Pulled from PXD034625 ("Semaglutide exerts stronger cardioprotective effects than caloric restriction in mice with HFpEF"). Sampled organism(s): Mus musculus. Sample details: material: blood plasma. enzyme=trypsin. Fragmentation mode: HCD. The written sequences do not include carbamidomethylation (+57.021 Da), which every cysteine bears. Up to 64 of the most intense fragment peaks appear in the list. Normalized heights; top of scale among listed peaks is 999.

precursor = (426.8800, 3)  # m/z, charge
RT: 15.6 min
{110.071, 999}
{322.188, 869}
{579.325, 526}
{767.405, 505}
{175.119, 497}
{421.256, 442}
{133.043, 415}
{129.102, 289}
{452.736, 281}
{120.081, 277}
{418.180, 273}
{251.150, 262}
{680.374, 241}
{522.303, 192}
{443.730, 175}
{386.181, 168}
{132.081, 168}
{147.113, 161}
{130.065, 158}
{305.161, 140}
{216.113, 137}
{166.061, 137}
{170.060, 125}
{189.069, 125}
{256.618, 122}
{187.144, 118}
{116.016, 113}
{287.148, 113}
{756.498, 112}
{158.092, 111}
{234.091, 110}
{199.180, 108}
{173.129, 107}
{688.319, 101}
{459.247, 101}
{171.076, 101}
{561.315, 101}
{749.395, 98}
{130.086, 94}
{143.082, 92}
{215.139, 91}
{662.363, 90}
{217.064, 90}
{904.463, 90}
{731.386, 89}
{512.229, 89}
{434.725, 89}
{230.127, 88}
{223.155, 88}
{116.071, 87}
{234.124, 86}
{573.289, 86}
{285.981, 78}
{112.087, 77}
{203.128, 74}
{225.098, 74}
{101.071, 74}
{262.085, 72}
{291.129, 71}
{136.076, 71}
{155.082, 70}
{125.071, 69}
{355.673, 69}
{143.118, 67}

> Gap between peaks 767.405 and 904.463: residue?
Subtraction gives 137.058, which matches the residue mass of histidine (H) (137.059).

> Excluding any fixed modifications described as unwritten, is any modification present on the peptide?
None to report.

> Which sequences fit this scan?
CTLHSTGTVFR
Certainty: very high

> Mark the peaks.
175.119 y1 +R
322.188 y2 +F
421.256 y3 +V
522.303 y4 +T
579.325 y5 +G
680.374 y6 +T
767.405 y7 +S
904.463 y8 +H
452.736 y8^2+
262.085 b2 +CT
512.229 b4 +LH
256.618 b4^2+
158.092 y1-17
305.161 y2-17
561.315 y5-18
662.363 y6-18
749.395 y7-18
443.730 y8-18^2+
291.129 b5-18^2+
133.043 a1
234.091 a2
187.144 internal TL-28
215.139 internal TL
223.155 internal LH-28
225.098 internal HS
251.150 internal LH
110.071 immonium H
112.087 immonium R-17
120.081 immonium F

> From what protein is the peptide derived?
Fibrocystin-L (Pkhd1l1, Q80ZA4), residues 1382 to 1392.

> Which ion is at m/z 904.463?
m/z 904.463 represents y8, namely the last 8 residues (HSTGTVFR), charge 1+.